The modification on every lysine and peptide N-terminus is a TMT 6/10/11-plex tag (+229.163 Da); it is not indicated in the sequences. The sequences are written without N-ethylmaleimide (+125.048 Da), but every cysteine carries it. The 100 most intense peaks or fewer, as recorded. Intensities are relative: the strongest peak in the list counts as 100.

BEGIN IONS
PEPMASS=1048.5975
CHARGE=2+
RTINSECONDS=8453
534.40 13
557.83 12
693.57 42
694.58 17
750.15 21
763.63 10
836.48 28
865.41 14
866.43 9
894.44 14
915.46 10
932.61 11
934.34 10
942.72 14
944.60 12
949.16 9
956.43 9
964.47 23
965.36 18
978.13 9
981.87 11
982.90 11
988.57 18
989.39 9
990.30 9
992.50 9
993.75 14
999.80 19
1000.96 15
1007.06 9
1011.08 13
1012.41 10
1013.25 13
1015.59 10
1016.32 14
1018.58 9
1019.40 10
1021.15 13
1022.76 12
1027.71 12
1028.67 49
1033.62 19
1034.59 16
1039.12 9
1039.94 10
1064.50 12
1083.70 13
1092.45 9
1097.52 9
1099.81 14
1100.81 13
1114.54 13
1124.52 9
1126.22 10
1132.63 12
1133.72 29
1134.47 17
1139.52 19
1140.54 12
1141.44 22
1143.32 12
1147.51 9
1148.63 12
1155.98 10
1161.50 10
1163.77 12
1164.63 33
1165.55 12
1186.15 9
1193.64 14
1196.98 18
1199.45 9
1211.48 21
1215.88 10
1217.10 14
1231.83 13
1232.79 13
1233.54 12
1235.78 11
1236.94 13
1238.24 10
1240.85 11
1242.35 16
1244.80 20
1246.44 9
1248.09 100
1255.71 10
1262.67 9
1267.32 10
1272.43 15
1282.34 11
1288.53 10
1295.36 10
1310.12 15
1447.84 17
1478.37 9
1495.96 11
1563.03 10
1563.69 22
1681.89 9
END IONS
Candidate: WSFSQVVTGLIDTGK
ID confidence: 90%
Mods: only the fixed ones | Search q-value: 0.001 | Taxon: Mus musculus | Stretches of unproven order: W1-Q5, G9-I11, T13-K15
What each peak is: 534.40 -> y3; 865.41 -> b5; 866.43 -> b5 13C; 932.61 -> y7; 964.47 -> b6; 965.36 -> b6 13C; 1033.62 -> y8; 1132.63 -> y9; 1147.51 -> b8-NH3; 1164.63 -> b8; 1165.55 -> b8 13C; 1231.83 -> y10; 1232.79 -> y10 13C; 1447.84 -> b11

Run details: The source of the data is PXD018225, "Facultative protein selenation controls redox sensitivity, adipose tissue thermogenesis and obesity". The sample was taken from Mus musculus. Tissue homogenized with TCEP and iodoacetamide or NEM alkylation, LysC/trypsin digestion, C18 SPE; nanoLC C18 180 min gradient, data-dependent MS/MS on Orbitrap (Fusion/Velos), some experiments with TMT SPS-MS3 quantitation. Proteins were proteolysed with trypsin. The mass spectrometer used was LTQ Orbitrap Velos, with CID as the fragmentation method. Fragment masses are of low resolution, good to about 0.5 m/z.